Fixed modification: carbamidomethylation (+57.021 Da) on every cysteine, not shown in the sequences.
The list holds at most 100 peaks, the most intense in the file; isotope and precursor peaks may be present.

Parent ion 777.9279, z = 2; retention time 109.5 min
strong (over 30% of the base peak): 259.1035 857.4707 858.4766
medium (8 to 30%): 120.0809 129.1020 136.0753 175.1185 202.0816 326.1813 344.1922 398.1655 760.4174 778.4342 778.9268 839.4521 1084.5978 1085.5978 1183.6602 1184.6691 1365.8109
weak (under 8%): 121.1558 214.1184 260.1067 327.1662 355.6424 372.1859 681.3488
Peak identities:
m/z 760.4174: y7
m/z 857.4707: y8
m/z 1084.5978: y10
m/z 1183.6602: y11
m/z 202.0816: b2
m/z 259.1035: b3
m/z 372.1859: b4
m/z 129.1020: y1-H2O
m/z 839.4521: y8-H2O
m/z 681.3488: b7-NH3
m/z 344.1922: a4
m/z 214.1184: int(VN)
m/z 398.1655: int(PGNE)
m/z 260.1067: b3 M+1
m/z 858.4766: y8 M+1
m/z 1085.5978: y10 M+1
m/z 1184.6691: y11 M+1
Top candidate: SNGIVNIPGNEVTLK
Assignment confidence: 0.90
Calculated mass: 1553.8413 Da; Precursor error: -0.0 ppm; Bond coverage: 6 of 14; Source protein: Cell division protein FtsA (ftsA, B9L9R6); Position in protein: 85-99

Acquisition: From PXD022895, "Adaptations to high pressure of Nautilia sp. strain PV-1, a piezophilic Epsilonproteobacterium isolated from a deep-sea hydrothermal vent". Derived from Nautilia sp. PV-1. Recorded for this sample: strain: PV-1; material: cells; genome: NZ_CP026530. The sample was digested using trypsin. Data were collected on Q Exactive HF.